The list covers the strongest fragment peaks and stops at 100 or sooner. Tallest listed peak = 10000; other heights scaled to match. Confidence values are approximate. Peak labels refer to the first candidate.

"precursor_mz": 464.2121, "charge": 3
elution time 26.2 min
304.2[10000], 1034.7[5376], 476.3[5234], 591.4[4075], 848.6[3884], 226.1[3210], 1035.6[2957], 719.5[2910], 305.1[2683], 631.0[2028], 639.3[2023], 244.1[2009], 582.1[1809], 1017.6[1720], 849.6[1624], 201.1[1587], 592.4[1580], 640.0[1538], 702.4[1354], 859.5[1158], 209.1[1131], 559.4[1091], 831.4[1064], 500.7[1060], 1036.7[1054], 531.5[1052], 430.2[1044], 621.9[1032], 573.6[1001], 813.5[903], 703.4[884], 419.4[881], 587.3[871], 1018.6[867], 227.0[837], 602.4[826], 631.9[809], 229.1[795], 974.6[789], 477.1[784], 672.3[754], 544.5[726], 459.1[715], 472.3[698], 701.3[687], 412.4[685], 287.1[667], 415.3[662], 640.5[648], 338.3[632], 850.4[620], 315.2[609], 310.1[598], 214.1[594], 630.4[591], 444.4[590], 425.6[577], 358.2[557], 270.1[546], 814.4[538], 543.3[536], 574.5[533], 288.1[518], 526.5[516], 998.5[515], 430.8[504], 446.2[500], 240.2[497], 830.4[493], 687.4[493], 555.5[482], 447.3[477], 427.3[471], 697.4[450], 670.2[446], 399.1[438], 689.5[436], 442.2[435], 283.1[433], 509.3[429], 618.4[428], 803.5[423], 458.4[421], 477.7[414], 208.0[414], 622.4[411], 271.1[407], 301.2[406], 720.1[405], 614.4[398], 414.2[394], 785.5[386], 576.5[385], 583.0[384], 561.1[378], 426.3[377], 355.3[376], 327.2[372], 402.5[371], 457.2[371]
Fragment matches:
ion	m/z
y2	304.2
y8	1034.7
y4	476.3
y5	591.4
y7	848.6
y8 M+1	1035.6
y6	719.5
y10²⁺	639.3
y9²⁺	582.1
y7 M+1	849.6
y5 M+1	592.4
y6-NH3	702.4
y7-NH3	831.4
y3	419.4
b2	229.1
b4	543.3
Interpretation: LDKWEQDGDER - 0.99
PTMs: none; Error: -1.1 ppm; Explained intensity: 43%; Bonds covered: 9 of 10; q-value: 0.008; Observed mass: 1389.614 Da; Order not fixed by the main ion series: E10-R11

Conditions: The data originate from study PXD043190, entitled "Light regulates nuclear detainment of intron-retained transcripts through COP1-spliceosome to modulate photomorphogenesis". The sample material stems from Arabidopsis thaliana. The sample: genotype: DCS4 overexpression (Flag tag); treatment: immunoprecipitation bait DCS4 (Flag tag). Protease for the digest: trypsin. Instrument = Orbitrap Fusion; fragmentation = HCD. Fragment masses are of low resolution, good to about 0.5 m/z.